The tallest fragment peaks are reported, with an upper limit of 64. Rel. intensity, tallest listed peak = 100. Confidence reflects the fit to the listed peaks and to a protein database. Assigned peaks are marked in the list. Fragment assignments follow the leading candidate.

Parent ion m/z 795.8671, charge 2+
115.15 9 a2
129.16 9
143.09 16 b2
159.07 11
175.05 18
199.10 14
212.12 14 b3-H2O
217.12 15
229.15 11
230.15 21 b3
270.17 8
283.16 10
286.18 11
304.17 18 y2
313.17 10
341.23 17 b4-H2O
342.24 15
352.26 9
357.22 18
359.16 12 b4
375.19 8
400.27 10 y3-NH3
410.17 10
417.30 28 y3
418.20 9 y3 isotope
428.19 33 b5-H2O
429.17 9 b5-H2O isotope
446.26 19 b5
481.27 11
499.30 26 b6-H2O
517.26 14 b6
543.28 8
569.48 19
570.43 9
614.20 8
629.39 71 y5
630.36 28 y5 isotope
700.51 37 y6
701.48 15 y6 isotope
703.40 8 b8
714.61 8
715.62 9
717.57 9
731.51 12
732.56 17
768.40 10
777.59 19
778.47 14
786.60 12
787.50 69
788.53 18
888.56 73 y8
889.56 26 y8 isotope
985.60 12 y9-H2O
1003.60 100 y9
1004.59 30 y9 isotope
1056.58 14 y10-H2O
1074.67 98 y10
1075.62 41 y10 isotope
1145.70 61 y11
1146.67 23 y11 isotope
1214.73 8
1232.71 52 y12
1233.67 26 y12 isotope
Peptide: AASESAADTSAPDLER (near certain)
Modifications: none | Monoisotopic mass: 1589.7169 Da | Precursor mass error: +1.7 ppm | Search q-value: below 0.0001 | Taxon: Toxoplasma gondii | Precursor neutral mass: 1589.720 Da | Residues whose order the peaks leave open: T9-S10, P12-D13, E15-R16

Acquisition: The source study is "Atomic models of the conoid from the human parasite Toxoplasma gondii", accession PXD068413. The sample derives from Toxoplasma gondii. The protease used was trypsin. Instrument | Orbitrap Eclipse. Fragment masses are of low resolution, good to about 0.5 m/z.